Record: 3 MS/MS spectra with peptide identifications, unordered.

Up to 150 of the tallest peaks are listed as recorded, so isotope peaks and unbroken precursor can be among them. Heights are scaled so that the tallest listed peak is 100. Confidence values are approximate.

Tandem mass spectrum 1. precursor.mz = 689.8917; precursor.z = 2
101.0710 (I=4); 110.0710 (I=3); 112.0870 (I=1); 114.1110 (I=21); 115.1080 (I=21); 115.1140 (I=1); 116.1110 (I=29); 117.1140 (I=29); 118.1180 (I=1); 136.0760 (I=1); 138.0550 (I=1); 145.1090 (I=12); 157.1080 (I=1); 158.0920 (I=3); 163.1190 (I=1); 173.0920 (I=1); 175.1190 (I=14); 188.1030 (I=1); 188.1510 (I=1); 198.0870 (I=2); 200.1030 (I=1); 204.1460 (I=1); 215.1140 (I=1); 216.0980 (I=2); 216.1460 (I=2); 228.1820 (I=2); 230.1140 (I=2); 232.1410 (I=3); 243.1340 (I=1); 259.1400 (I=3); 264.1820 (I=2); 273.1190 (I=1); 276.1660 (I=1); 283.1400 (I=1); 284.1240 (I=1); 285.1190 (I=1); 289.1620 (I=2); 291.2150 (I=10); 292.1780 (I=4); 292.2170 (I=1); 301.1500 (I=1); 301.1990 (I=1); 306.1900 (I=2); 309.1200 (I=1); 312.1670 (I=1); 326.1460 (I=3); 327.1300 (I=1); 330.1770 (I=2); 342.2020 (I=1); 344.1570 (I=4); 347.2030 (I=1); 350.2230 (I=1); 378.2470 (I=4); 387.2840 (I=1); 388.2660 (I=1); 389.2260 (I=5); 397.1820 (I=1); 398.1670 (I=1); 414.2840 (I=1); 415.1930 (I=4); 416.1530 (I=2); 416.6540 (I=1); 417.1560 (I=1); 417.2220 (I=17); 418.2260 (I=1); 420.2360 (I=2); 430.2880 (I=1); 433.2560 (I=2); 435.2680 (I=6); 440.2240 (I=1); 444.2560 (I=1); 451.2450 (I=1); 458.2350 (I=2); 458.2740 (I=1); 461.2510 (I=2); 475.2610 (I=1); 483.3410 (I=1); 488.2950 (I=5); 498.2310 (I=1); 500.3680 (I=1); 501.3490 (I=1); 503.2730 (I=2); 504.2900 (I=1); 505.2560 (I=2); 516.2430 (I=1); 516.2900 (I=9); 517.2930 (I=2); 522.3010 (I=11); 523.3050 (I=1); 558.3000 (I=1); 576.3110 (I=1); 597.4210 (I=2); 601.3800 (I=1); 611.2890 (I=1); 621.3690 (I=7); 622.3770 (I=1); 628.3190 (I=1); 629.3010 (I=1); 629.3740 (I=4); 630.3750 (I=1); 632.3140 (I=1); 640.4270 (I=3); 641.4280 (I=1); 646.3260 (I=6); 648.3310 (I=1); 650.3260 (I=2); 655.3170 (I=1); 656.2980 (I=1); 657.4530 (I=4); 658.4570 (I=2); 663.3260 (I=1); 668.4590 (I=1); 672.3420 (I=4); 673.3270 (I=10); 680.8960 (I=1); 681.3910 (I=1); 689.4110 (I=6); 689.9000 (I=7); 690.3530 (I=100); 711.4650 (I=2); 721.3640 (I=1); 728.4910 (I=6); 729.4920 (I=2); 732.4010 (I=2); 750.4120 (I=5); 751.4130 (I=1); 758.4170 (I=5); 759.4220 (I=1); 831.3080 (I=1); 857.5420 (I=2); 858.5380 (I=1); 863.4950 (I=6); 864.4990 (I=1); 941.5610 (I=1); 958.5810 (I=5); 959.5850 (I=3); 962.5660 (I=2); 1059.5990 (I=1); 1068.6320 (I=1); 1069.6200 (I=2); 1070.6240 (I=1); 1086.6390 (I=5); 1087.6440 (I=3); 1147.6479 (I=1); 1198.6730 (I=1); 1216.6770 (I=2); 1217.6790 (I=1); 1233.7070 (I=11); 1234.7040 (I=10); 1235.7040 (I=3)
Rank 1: [+144.1021]-SGQVLEVSGSK[+144.1021] [near certain, 99%]
Mods: an iTRAQ 4-plex tag on the N-terminus and an iTRAQ 4-plex tag on K11
Protein: V-type proton ATPase subunit B, brain isoform (Atp6v1b2, P62814)
Organism: Mus musculus
Measured neutral mass: 1377.769 Da
Fragment assignments: 291.2150 y1 +K[+144.1021], 378.2470 y2 +S, 435.2680 y3 +G, 522.3010 y4 +S, 621.3690 y5 +V, 750.4120 y6 +E, 863.4950 y7 +L, 962.5660 y8 +V, 1147.6479 y10 +GQ, 232.1410 b1 +[+144.1021]-S, 289.1620 b2 +G, 417.2220 b3 +Q, 516.2900 b4 +V, 629.3740 b5 +L, 758.4170 b6 +E, 504.2900 y4-18, 732.4010 y6-18, 204.1460 a1, 389.2260 a3, 488.2950 a4, 601.3800 a5, 342.2020 VLE internal, 101.0710 immonium Q, 145.1090 cleaved tag, 114.1110 reporter ion, 115.1080 reporter ion, 115.1140 reporter ion, 116.1110 reporter ion, 117.1140 reporter ion, 118.1180 reporter ion+i, 292.2170 y1+i, 418.2260 b3+i, 517.2930 b4+i, 523.3050 y4+i, 622.3770 y5+i, 630.3750 b5+i, 751.4130 y6+i, 759.4220 b6+i, 864.4990 y7+i

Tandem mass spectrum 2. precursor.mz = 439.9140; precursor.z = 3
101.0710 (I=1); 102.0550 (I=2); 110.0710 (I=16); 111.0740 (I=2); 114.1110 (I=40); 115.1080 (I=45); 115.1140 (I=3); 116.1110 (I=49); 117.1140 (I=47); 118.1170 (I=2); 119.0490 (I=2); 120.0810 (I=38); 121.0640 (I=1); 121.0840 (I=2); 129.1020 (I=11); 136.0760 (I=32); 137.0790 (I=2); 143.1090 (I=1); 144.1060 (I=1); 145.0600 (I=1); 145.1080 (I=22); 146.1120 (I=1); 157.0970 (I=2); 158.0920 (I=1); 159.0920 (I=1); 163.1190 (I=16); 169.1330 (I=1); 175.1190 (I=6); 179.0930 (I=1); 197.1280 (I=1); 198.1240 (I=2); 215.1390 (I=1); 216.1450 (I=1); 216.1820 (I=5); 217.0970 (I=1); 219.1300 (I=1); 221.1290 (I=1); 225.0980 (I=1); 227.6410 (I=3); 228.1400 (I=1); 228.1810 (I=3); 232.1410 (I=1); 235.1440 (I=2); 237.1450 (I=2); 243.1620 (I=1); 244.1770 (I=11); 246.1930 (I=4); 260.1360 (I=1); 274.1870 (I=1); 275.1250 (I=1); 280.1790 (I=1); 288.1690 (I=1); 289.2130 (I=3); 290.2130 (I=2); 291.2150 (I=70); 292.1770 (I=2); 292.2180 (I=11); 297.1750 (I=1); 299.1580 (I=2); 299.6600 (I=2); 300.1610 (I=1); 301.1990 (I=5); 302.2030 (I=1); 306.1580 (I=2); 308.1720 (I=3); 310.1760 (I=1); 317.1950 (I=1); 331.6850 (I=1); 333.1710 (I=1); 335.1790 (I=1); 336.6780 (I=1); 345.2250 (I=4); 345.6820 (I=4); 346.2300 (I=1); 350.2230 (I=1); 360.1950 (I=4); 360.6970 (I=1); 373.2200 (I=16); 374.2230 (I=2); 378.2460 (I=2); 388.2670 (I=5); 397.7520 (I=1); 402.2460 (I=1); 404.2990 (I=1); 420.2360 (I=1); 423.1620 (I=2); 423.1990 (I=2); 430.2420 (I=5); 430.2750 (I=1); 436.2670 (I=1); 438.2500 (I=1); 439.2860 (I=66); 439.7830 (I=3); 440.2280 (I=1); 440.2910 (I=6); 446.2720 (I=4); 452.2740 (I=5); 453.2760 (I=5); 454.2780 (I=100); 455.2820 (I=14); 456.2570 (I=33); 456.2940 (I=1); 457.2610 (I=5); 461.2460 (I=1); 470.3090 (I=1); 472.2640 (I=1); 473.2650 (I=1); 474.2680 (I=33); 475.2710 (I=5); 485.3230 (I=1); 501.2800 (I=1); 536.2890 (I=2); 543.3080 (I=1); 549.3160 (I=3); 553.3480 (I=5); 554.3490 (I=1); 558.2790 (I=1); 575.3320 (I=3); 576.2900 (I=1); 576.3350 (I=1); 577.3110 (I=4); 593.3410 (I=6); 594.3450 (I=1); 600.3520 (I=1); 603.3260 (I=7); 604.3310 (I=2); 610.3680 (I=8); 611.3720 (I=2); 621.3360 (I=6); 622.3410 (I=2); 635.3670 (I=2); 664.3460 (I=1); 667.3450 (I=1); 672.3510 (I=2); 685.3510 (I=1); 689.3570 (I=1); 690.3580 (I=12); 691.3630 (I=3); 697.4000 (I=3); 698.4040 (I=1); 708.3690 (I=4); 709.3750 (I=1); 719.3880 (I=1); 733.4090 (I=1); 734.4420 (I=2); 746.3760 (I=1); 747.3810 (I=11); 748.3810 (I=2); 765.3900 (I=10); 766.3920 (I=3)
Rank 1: [+144.1021]-VETFSGVYK[+144.1021] [near certain, 99%]
Mods: an iTRAQ 4-plex tag on the N-terminus and an iTRAQ 4-plex tag on K9
Protein: Small ribosomal subunit protein eS7 (Rps7, P62082)
Organism: Mus musculus
Measured neutral mass: 1316.720 Da
Fragment assignments: 291.2150 y1 +K[+144.1021], 454.2780 y2 +Y, 227.6410 y2(2+), 553.3480 y3 +V, 610.3680 y4 +G, 697.4000 y5 +S, 244.1770 b1 +[+144.1021]-V, 373.2200 b2 +E, 474.2680 b3 +T, 621.3360 b4 +F, 708.3690 b5 +S, 765.3900 b6 +G, 274.1870 y1-17, 436.2670 y2-18, 219.1300 y2-17(2+), 593.3410 y4-17, 297.1750 y4-17(2+), 456.2570 b3-18, 603.3260 b4-18, 690.3580 b5-18, 747.3810 b6-18, 216.1820 a1, 345.2250 a2, 446.2720 a3, 129.1020 GV-28 internal, 145.0600 SG internal, 157.0970 GV internal, 102.0550 immonium E, 120.0810 immonium F, 136.0760 immonium Y, 145.1080 cleaved tag, 114.1110 reporter ion, 115.1080 reporter ion, 115.1140 reporter ion, 116.1110 reporter ion, 117.1140 reporter ion, 118.1170 reporter ion+i, 121.0840 immonium F+i, 137.0790 immonium Y+i, 146.1120 cleaved tag+i, 228.1400 y2(2+)+i, 292.2180 y1+i, 346.2300 a2+i, 374.2230 b2+i, 455.2820 y2+i, 457.2610 b3-18+i, 475.2710 b3+i, 554.3490 y3+i, 594.3450 y4-17+i, 604.3310 b4-18+i, 611.3720 y4+i, 622.3410 b4+i, 691.3630 b5-18+i, 698.4040 y5+i, 709.3750 b5+i, 748.3810 b6-18+i, 766.3920 b6+i

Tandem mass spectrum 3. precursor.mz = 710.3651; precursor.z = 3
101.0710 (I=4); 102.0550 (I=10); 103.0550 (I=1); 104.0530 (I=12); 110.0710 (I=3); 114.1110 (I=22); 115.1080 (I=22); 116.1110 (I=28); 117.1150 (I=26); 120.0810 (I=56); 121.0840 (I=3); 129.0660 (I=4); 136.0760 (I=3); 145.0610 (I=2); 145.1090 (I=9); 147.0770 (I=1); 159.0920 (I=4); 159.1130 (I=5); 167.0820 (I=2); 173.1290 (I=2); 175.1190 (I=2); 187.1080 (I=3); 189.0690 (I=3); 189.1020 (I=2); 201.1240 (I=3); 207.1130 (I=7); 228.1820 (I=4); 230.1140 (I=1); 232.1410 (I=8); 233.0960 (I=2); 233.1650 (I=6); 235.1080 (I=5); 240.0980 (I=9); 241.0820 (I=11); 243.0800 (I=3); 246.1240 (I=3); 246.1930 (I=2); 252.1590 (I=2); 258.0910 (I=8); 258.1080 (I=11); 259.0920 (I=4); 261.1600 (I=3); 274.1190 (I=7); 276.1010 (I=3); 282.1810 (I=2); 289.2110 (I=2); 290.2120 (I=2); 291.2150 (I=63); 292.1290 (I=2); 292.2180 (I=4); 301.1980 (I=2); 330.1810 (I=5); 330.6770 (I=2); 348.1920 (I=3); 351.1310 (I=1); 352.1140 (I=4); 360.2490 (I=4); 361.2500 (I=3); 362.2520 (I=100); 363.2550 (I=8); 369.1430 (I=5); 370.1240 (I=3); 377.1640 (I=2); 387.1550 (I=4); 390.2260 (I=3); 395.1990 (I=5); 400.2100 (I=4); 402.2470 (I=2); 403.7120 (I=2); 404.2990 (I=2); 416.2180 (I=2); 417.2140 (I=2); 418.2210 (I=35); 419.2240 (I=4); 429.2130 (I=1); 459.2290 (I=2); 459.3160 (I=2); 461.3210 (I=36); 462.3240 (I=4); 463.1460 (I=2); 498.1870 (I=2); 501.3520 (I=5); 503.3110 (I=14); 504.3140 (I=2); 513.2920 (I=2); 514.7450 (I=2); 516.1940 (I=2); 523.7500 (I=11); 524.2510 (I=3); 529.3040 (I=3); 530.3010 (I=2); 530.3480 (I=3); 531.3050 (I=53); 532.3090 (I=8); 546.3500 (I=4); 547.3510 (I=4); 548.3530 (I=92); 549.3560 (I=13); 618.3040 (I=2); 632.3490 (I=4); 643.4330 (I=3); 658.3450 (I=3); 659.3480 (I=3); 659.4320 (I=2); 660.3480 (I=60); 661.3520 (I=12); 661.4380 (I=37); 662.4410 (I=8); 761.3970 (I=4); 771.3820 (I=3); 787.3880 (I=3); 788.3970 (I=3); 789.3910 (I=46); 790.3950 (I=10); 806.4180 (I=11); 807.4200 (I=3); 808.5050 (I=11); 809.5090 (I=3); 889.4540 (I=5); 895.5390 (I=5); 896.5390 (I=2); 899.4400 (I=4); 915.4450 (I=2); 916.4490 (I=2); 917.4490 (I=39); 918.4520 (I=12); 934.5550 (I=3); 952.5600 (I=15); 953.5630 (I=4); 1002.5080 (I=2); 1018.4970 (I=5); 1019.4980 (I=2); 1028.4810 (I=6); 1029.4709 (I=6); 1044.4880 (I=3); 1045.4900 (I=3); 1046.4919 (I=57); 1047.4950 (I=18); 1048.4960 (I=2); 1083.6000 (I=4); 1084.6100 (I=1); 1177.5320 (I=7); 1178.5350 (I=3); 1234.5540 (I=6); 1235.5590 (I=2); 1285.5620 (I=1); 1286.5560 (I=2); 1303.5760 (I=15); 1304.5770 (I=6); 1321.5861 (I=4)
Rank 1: [+144.1021]-SWIEEQEMGSFLSVAK[+144.1021] [near certain, 99%]
Mods: an iTRAQ 4-plex tag on the N-terminus and an iTRAQ 4-plex tag on K16
Protein: Cytosol aminopeptidase (Lap3, Q9CPY7)
Organism: Mus musculus
Measured neutral mass: 2128.073 Da
Fragment assignments: 291.2150 y1 +K[+144.1021], 362.2520 y2 +A, 461.3210 y3 +V, 548.3530 y4 +S, 661.4380 y5 +L, 808.5050 y6 +F, 895.5390 y7 +S, 952.5600 y8 +G, 1083.6000 y9 +M, 232.1410 b1 +[+144.1021]-S, 418.2210 b2 +W, 531.3050 b3 +I, 660.3480 b4 +E, 789.3910 b5 +E, 917.4490 b6 +Q, 1046.4919 b7 +E, 1177.5320 b8 +M, 1234.5540 b9 +G, 1321.5861 b10 +S, 643.4330 y5-18, 934.5550 y8-18, 400.2100 b2-18, 513.2920 b3-18, 771.3820 b5-18, 899.4400 b6-18, 1028.4810 b7-18, 1029.4709 b7-17, 1303.5760 b10-18, 390.2260 a2, 503.3110 a3, 632.3490 a4, 761.3970 a5, 889.4540 a6, 1018.4970 a7, 145.0610 GS internal, 159.1130 SV-28 internal, 173.1290 LS-28 internal, 187.1080 SV internal, 189.0690 MG internal, 201.1240 LS internal, 207.1130 SF-28 internal, 230.1140 EQ-28 internal, 233.1650 FL-28 internal, 235.1080 SF internal, 240.0980 EQ-18 internal, 241.0820 EE-18 internal, 258.0910 MGS-18 internal, 258.1080 EQ internal, 259.0920 EE internal, 261.1600 FL internal, 274.1190 GSF-18 internal, 276.1010 MGS internal, 292.1290 GSF internal, 330.1810 SFL-18 internal, 348.1920 SFL internal, 429.2130 WIE internal, 516.1940 EEQE internal, 101.0710 immonium Q, 102.0550 immonium E, 104.0530 immonium M, 120.0810 immonium F, 159.0920 immonium W, 145.1090 cleaved tag, 114.1110 reporter ion, 115.1080 reporter ion, 116.1110 reporter ion, 117.1150 reporter ion, 121.0840 immonium F+i, 292.2180 y1+i, 363.2550 y2+i, 419.2240 b2+i, 462.3240 y3+i, 504.3140 a3+i, 532.3090 b3+i, 549.3560 y4+i, 661.3520 b4+i, 662.4410 y5+i, 790.3950 b5+i, 809.5090 y6+i, 896.5390 y7+i, 918.4520 b6+i, 953.5630 y8+i, 1019.4980 a7+i, 1047.4950 b7+i, 1048.4960 b7+2i, 1084.6100 y9+i, 1178.5350 b8+i, 1235.5590 b9+i, 1304.5770 b10-18+i

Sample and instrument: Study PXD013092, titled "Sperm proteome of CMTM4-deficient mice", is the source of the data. The biological material was derived from Mus musculus. The sample: material: sperm; itraq mix: Cmtm4 knockout and wild type. Enzymatic digestion was performed using trypsin. Which instrument? Q Exactive.